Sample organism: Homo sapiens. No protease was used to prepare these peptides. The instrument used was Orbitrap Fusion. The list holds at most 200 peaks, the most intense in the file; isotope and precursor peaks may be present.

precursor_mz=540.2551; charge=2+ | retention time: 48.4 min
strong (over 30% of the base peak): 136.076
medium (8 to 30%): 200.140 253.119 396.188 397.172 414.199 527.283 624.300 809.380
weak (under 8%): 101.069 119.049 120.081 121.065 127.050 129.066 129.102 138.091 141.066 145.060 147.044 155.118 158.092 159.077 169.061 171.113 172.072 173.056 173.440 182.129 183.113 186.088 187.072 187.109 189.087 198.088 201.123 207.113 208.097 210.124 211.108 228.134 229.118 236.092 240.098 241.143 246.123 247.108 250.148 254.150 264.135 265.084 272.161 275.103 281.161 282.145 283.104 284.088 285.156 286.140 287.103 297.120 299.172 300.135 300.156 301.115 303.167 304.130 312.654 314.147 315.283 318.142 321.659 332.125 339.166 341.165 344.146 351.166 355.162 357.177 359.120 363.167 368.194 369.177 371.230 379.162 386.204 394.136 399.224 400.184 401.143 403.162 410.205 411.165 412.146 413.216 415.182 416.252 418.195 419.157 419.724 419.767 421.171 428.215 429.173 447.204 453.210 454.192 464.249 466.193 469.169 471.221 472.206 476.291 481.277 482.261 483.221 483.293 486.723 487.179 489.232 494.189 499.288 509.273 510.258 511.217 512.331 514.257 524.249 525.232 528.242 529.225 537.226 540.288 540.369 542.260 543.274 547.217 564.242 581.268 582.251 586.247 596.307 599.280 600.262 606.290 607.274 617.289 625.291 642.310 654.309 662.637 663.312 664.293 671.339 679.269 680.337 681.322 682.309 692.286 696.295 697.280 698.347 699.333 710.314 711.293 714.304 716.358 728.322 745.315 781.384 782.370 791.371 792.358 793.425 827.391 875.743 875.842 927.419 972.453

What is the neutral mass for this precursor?
The calculation (m/z − 1.00728) × 2 returns 1078.496 Da.

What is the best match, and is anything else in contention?
QVADIDGQYA
Confidence: confident
Also possible: none in contention

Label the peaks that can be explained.
253.12 y(2) +YA
228.13 b(2) +QV
299.17 b(3) +A
414.20 b(4) +D
527.28 b(5) +I
642.31 b(6) +D
699.33 b(7) +G
827.39 b(8) +Q
363.17 y(3)-H2O
421.17 y(4)-NH3
210.12 b(2)-H2O
211.11 b(2)-NH3
281.16 b(3)-H2O
282.15 b(3)-NH3
396.19 b(4)-H2O
397.17 b(4)-NH3
509.27 b(5)-H2O
510.26 b(5)-NH3
624.30 b(6)-H2O
681.32 b(7)-H2O
682.31 b(7)-NH3
809.38 b(8)-H2O
200.14 a(2)
386.20 a(4)
499.29 a(5)
671.34 a(7)
145.06 int DG-CO
158.09 int GQ-CO
159.08 int AD-CO
171.11 int VA
173.06 int DG
186.09 int GQ
187.07 int AD
201.12 int DI-CO
229.12 int DI
286.14 int VAD
300.16 int ADI
301.12 int DGQ
344.15 int DID
399.22 int VADI
415.18 int ADID
136.08 imm Y

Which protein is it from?
Catenin beta-1 (CTNNB1, P35222), residues 78 to 87.

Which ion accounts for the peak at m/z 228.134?
m/z 228.134 is b(2): the first 2 residues (QV), charge 1+.

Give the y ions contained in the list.
y2.